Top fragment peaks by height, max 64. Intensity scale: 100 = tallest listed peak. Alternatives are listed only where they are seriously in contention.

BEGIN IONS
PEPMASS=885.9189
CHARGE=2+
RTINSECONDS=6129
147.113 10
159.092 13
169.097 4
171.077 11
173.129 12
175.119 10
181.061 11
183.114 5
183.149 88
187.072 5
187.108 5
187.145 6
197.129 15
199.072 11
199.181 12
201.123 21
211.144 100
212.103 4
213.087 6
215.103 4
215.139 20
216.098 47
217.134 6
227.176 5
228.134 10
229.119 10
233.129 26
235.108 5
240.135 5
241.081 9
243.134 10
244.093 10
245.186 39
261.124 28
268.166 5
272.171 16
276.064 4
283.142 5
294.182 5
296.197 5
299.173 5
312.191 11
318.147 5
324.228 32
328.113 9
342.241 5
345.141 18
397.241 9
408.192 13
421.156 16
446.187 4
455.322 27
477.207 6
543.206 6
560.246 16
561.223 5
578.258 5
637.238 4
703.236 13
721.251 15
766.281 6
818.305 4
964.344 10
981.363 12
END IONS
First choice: SQETDC(cam)PYFSTPLLL
Posterior probability: 99%
Monoisotopic mass: 1769.8182 Da
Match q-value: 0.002
Protein: Malate dehydrogenase (MDH2, F6TYW4)
Protein positions: 280-294
Species: Equus caballus
Precursor neutral mass: 1769.823 Da
Explained peaks:
  216.10 b2
  245.19 y2
  324.23 int(PLL)
  455.32 y4
  345.14 b3
  421.16 int(C(cam)PY)
  721.25 b6
  703.24 b6-H2O
  408.19 int(PYF)
  981.36 b8
  312.19 int(TPL)
  199.07 b2-NH3
  964.34 b8-NH3
  328.11 b3-NH3
  543.21 b5-H2O
  227.18 y2-H2O
  294.18 int(TPL-H2O)
  561.22 b5
  446.19 b4
  818.31 b7

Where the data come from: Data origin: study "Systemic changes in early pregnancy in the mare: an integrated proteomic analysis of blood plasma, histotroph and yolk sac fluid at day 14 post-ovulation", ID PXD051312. Taxon: Equus caballus. Digested with trypsin. Which fragmentation method? HCD.